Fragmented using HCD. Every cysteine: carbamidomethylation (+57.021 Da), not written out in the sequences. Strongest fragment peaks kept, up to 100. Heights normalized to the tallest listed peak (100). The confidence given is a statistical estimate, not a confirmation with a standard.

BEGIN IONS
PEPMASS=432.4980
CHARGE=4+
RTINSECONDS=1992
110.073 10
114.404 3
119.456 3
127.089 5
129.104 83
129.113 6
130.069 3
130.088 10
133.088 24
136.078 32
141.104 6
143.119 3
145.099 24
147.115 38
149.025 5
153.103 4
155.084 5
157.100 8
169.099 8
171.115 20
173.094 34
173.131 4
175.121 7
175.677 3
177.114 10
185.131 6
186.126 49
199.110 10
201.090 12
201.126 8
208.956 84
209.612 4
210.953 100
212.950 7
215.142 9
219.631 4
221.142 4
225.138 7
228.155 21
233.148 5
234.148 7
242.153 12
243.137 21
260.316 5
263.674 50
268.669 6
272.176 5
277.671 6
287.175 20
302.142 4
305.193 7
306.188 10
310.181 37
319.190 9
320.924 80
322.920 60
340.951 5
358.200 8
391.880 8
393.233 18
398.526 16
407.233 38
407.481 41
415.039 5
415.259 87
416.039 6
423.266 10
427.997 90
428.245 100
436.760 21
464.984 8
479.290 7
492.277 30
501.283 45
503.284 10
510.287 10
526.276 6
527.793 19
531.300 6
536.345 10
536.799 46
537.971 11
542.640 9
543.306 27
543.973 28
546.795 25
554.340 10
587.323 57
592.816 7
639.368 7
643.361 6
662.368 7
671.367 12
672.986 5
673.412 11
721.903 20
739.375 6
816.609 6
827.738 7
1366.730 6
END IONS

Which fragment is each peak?
147.115 (y1 +K); 310.181 (y2 +Y); 423.266 (y3 +I); 536.345 (y4 +I); 673.412 (y5 +H); 225.138 (y5+++); 436.760 (y7++ +AQ); 501.283 (y8++ +E); 536.799 (y9++ +A); 358.200 (y9+++); 587.323 (y10++ +T); 391.880 (y10+++); 671.367 (y12++ +PA); 721.903 (y13++ +T); 242.153 (b4++); 554.340 (b5 +A); 277.671 (b5++); 428.245 (b8++ +TAE); 527.793 (b10++ +AQ); 129.104 (y1-H2O); 130.088 (y1-NH3); 492.277 (y8-H2O++); 662.368 (y12-H2O++); 233.148 (b4-H2O++); 268.669 (b5-H2O++); 319.190 (b6-H2O++); 427.997 (precursor-H2O++++); 110.073 (H immonium); 136.078 (Y immonium)

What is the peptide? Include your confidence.
KRTPATAEAQHIIYK
Conf.: 99%
Could also be: none found

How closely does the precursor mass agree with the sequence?
The deviation from the calculated m/z of 432.4954 is +5.9 ppm.

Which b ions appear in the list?
b4, b5, b8 and b10.

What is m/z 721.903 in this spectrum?
m/z 721.903: y13++, the last 13 residues (TPATAEAQHIIYK), charge 2+.

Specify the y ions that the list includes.
y1, y2, y3, y4, y5, y7, y8, y9, y10, y12 and y13.